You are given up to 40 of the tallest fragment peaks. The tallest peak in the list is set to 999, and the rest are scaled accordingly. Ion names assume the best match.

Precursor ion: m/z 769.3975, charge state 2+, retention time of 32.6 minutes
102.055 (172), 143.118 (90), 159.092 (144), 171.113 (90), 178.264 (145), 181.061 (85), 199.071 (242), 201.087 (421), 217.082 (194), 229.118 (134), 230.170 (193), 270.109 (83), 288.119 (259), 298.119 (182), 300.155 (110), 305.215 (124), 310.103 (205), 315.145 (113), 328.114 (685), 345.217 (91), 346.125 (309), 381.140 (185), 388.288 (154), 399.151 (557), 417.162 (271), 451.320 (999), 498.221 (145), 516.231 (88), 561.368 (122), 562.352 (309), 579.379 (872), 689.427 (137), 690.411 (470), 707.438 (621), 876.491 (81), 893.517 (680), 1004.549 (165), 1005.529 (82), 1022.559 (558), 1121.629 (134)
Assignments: 451.320 (y(1) +K(tmtpro)), 579.379 (y(2) +Q), 707.438 (y(3) +Q), 893.517 (y(4) +W), 1022.559 (y(5) +E), 1121.629 (y(6) +V), 217.082 (b(2) +ES), 346.125 (b(3) +E), 417.162 (b(4) +A), 516.231 (b(5) +V), 561.368 (y(2)-H2O), 562.352 (y(2)-NH3), 689.427 (y(3)-H2O), 690.411 (y(3)-NH3), 876.491 (y(4)-NH3), 1004.549 (y(5)-H2O), 1005.529 (y(5)-NH3), 199.071 (b(2)-H2O), 328.114 (b(3)-H2O), 399.151 (b(4)-H2O), 498.221 (b(5)-H2O), 102.055 (a(1)), 143.118 (internal AV-CO), 171.113 (internal AV), 201.087 (internal EA), 229.118 (internal VE), 270.109 (internal SEA-H2O), 288.119 (internal SEA), 300.155 (internal EAV), 315.145 (internal WQ), 159.092 (imm W), 305.215 (tag ion)
Candidates:
#1 ESEAVEWQQK(tmtpro) (secure)
Chemical formula: C61[13C]7H105N15[15N]2O23 | Calculated monoisotopic mass: 1536.7745 Da | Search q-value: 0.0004 | Source protein: Moesin (Msn, P26041) | Taxon: Mus musculus

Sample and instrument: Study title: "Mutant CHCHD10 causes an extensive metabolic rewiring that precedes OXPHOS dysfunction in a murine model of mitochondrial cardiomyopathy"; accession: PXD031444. Organism of origin: Mus musculus. Recorded for this sample: material: heart. Proteins were digested with trypsin. Instrument: Orbitrap Fusion Lumos (fragmentation by HCD).